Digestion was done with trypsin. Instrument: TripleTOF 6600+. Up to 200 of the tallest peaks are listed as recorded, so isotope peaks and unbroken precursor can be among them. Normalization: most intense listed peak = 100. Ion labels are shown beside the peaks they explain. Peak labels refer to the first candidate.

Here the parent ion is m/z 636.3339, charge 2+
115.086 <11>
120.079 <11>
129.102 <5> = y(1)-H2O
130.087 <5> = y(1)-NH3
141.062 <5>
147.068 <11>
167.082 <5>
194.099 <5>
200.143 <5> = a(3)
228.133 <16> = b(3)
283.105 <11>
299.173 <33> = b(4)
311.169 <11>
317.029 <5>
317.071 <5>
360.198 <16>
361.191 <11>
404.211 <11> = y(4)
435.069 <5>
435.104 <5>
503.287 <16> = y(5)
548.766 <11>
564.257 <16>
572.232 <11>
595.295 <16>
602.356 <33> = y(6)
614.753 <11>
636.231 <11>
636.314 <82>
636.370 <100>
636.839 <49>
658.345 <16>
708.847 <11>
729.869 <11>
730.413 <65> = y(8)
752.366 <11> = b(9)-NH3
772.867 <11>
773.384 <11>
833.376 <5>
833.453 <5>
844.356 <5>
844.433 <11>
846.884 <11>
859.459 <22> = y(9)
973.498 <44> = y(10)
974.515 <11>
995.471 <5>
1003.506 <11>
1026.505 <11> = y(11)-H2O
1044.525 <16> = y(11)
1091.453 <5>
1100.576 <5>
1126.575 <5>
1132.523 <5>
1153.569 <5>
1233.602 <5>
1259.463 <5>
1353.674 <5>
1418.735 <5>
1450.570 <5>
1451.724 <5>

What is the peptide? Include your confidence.
GGIANEGAVVGAEK, 99%